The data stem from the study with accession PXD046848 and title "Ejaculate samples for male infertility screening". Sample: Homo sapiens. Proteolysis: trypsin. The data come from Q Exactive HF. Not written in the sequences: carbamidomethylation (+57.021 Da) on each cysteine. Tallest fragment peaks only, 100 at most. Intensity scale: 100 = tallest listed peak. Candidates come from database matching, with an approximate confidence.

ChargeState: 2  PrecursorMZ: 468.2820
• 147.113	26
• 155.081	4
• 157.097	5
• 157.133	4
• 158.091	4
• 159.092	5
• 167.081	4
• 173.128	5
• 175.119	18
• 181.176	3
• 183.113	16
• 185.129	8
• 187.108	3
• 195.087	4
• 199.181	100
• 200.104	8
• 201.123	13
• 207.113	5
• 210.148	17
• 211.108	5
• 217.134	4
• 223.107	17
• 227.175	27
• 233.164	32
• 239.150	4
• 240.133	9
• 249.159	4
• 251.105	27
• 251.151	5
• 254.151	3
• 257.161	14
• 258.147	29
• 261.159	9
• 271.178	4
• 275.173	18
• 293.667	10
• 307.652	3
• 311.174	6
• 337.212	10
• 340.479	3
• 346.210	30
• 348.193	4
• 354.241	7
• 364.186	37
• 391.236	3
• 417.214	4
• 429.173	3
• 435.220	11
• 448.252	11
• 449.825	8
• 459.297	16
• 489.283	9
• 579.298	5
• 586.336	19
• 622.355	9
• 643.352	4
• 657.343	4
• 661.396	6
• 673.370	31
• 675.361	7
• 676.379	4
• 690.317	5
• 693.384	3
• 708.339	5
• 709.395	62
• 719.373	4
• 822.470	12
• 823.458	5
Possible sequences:
#1 LLSYLAQK (99%)
Modifications: none
Precursor error: +0.7 ppm
Share of listed intensity explained: 59%
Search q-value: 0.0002
Source protein: Armadillo repeat-containing protein 12 (ARMC12, Q5T9G4)
Protein positions: 212-219
Species: Homo sapiens
Measured neutral mass: 934.549 Da
Stretches of unproven order: none
Fragment matches: 147.113: y1; 157.133: internal LA-28; 173.128: internal LS-28; 183.113: internal LS-18; 185.129: internal LA; 199.181: a2; 200.104: internal AQ; 201.123: internal LS; 223.107: internal SY-28; 227.175: b2; 251.105: internal SY; 257.161: y2-18; 258.147: y2-17; 275.173: y2; 346.210: y3; 348.193: internal YLA; 364.186: internal LSY; 459.297: y4; 622.355: y5; 661.396: b6; 709.395: y6; 822.470: y7